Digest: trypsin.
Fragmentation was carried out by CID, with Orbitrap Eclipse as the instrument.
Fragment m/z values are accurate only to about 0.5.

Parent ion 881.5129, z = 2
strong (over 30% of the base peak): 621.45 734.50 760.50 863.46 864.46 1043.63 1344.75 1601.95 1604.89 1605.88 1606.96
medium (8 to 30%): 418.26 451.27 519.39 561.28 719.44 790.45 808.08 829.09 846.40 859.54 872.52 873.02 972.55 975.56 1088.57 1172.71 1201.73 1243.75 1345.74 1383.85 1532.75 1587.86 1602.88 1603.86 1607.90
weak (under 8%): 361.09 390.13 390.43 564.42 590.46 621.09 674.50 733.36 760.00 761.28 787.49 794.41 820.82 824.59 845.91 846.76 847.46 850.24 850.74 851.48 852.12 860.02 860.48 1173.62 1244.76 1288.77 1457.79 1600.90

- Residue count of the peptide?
  A total of 13 residues.

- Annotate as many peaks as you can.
  361.09 = y2+ | 390.43 = a1+ | 418.26 = b1+ | 519.39 = b2+ | 561.28 = y4+ | 590.46 = b3+ | 674.50 = y5+ | 719.44 = b4+ | 787.49 = y6+ | 790.45 = b5+ | 847.46 = b6+ | 872.52 = parent-H2O++ | 972.55 = y8+ | 975.56 = b7+ | 1043.63 = y9+ | 1088.57 = b8+ | 1172.71 = y10+ | 1173.62 = y10+ iso1 | 1201.73 = b9+ | 1243.75 = y11+ | 1244.76 = y11+ iso1 | 1288.77 = b10+ | 1344.75 = y12+ | 1345.74 = y12+ iso1 | 1383.85 = b11-H2O+ | 1587.86 = b12+

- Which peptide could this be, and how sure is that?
  1. [+304.2071]-LTAEAGQLLSIWR 99%

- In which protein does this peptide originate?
  Oxidoreductase (J4032_02235, A0ABY3WD43), residues 91 to 103 (other genes whose proteins hold it: 1).